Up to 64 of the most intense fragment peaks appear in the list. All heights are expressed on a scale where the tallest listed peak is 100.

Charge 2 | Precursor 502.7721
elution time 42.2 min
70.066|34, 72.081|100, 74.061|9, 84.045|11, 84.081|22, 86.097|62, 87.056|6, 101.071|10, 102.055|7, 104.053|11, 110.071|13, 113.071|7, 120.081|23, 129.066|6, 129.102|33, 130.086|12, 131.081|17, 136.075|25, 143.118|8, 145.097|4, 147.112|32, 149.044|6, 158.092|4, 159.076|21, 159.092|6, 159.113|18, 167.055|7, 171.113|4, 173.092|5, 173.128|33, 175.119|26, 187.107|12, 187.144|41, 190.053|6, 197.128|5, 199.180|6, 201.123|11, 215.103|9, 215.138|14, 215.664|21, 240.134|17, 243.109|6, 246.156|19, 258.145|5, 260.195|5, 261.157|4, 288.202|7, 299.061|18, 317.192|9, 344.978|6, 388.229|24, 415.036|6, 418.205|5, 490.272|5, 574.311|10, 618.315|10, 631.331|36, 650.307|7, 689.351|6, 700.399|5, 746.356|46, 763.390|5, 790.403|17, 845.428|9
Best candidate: TLTASLGDAR [near certain]
Molecular formula: C41H73N13O16
Calculated mass: 1003.5298 Da
Error: -0.2 ppm
Explained intensity: 24%
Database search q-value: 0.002
Precursor neutral mass: 1003.530 Da
Fragment ions:
70.066|34 none, 72.081|100 none, 74.061|9 a1, 84.045|11 none, 84.081|22 none, 86.097|62 immonium L/I, 87.056|6 none, 101.071|10 none, 102.055|7 none, 104.053|11 none, 110.071|13 none, 113.071|7 none, 120.081|23 none, 129.066|6 none, 129.102|33 none, 130.086|12 none, 131.081|17 none, 136.075|25 none, 143.118|8 none, 145.097|4 none, 147.112|32 none, 149.044|6 none, 158.092|4 y1-NH3, 159.076|21 none, 159.092|6 none, 159.113|18 none, 167.055|7 none, 171.113|4 none, 173.092|5 none, 173.128|33 none, 175.119|26 y1, 187.107|12 none, 187.144|41 a2, 190.053|6 none, 197.128|5 b2-H2O, 199.180|6 none, 201.123|11 none, 215.103|9 none, 215.138|14 b2, 215.664|21 none, 240.134|17 internal-SLG-H2O, 243.109|6 none, 246.156|19 y2, 258.145|5 internal-SLG, 260.195|5 none, 261.157|4 none, 288.202|7 none, 299.061|18 none, 317.192|9 none, 344.978|6 none, 388.229|24 none, 415.036|6 none, 418.205|5 y4, 490.272|5 none, 574.311|10 none, 618.315|10 y6, 631.331|36 none, 650.307|7 none, 689.351|6 y7, 700.399|5 none, 746.356|46 none, 763.390|5 none, 790.403|17 y8, 845.428|9 none

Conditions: The digesting enzyme was trypsin. MS/MS on Q Exactive HF-X, fragmentation by HCD.